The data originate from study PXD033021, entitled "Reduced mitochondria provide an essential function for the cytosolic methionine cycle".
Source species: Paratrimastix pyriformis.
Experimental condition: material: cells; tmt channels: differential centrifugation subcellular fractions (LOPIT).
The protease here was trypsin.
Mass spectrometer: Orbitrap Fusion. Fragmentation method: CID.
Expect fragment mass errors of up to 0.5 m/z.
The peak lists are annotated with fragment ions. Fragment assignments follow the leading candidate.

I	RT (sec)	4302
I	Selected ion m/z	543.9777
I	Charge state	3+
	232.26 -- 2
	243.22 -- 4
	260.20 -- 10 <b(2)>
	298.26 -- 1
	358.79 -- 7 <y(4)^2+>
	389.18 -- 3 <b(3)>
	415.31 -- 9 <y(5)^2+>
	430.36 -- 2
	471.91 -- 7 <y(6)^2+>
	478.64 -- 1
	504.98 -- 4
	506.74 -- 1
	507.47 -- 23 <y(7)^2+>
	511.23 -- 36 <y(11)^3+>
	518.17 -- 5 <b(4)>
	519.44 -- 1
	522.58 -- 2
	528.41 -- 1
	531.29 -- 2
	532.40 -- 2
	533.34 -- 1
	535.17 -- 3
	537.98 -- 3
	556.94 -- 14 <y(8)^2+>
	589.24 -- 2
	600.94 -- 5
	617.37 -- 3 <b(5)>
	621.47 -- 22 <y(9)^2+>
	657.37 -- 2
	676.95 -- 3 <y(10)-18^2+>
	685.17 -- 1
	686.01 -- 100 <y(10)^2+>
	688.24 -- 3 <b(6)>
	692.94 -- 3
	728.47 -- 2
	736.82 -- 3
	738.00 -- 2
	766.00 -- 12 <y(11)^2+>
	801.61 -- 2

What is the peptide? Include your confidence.
- VC(cam)EEVAIIPSK(tmt)R	99%

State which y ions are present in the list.
y4, y5, y6, y7, y8, y9, y10 and y11.

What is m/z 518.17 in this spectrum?
The ion b(4) gives the peak at m/z 518.17; it corresponds to the first 4 residues (VCEE), charge 1+.